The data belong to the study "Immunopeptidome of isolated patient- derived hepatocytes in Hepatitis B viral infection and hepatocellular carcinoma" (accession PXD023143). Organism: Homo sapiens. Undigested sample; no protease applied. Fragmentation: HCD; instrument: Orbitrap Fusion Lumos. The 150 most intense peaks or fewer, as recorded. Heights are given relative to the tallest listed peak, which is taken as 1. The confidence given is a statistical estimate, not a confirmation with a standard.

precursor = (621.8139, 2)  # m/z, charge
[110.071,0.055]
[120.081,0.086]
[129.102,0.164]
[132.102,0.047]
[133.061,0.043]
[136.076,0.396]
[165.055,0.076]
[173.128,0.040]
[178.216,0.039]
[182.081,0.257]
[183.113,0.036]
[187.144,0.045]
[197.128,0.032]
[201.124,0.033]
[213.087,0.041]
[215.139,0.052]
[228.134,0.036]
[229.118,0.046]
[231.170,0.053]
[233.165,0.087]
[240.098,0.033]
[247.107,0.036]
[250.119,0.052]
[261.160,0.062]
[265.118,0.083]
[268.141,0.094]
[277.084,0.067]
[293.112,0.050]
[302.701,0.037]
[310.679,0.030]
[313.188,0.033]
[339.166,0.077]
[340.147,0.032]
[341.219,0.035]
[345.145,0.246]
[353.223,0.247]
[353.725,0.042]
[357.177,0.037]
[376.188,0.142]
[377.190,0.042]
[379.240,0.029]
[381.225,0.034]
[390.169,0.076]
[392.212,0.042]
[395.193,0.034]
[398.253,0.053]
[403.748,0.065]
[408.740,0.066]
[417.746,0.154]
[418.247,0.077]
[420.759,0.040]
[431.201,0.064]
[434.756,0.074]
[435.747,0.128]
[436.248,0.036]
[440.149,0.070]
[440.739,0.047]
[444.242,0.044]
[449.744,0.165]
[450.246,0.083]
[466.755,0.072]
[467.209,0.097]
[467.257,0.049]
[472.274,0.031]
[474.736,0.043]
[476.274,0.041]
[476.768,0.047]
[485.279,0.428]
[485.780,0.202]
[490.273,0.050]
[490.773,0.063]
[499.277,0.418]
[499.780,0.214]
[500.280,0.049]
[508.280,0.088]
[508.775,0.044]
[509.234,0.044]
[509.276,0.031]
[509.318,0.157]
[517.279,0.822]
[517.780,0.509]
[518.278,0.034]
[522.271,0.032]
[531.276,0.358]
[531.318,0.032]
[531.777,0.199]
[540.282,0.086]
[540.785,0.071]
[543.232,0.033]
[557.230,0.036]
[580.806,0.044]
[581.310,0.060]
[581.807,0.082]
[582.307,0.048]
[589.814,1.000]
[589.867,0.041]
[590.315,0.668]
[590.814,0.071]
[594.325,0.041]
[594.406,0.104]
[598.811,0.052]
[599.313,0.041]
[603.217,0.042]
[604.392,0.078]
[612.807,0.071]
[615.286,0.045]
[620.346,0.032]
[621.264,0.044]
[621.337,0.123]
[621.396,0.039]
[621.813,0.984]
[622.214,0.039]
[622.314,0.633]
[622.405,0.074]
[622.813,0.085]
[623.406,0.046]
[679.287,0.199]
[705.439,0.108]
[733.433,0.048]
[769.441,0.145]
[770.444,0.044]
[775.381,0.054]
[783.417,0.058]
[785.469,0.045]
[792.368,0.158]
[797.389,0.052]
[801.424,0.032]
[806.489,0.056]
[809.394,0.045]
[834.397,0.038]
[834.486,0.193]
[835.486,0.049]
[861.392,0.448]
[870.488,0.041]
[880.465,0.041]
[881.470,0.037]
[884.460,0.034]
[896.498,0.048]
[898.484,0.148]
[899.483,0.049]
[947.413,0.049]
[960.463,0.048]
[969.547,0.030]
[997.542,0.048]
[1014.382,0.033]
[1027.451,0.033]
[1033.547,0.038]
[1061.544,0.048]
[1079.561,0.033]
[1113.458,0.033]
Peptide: (pyro)-QRLKIM(ox)EYY - 99%
Modifications: cyclisation to pyroglutamate on the N-terminus and oxidation on M6
Calculated monoisotopic mass: 1241.6114 Da
Matched intensity: 43%
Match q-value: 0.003
Precursor neutral mass: 1241.613 Da
Peaks accounted for: immonium Y 136.08, y1 182.08, b2 268.14, b5-H2O^2 302.70, y2 345.15, b3 381.23, internal IM(ox)E 390.17, internal M(ox)EY 440.15, b7-H2O^2 440.74, b7^2 449.74, b7^2+i 450.25, b4 509.32, b8-H2O^2 522.27, b8^2 531.28, b8^2+i 531.78, precursor-CH4SO^2 589.81, precursor-CH4SO^2+i 590.32, precursor-CH4SO^2+2i 590.81, y4-H2O 603.22, b5-H2O 604.39, precursor-H2O^2 612.81, precursor^2 621.81, precursor^2+i 622.31, precursor^2+2i 622.81, b6-CH4SO 705.44, b6 769.44, b6+i 770.44, b7-CH4SO 834.49, b7-CH4SO+i 835.49, a7 870.49, b7-H2O 880.47, b7-H2O+i 881.47, b7 898.48, b7+i 899.48, b8-CH4SO 997.54, a8 1033.55, b8 1061.54